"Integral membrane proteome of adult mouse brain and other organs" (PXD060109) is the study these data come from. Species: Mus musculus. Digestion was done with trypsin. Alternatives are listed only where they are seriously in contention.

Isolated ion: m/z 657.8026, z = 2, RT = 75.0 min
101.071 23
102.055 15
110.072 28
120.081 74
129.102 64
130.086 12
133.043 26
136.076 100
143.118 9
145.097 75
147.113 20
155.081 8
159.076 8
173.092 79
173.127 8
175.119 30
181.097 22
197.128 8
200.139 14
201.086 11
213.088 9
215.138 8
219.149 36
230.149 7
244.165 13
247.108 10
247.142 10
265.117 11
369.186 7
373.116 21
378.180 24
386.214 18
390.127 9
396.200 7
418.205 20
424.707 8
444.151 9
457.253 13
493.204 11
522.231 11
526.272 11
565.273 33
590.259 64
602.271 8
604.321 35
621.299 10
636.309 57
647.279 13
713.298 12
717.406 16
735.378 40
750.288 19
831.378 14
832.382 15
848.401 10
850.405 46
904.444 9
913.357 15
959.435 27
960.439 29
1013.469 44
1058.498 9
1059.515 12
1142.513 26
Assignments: 175.119: y1, 418.205: y3, 565.273: y4, 636.309: y5, 735.378: y6, 850.405: y7, 1013.469: y8, 1142.513: y9, 173.092: b2, 155.081: b2-H2O, 145.097: a2, 201.086: int AE, 102.055: E immonium, 120.081: F immonium, 136.076: Y immonium
Best candidate: TAEYDVAFGE[Carbamidomethyl]R
Conf.: moderate, 75%
Other contenders: none in contention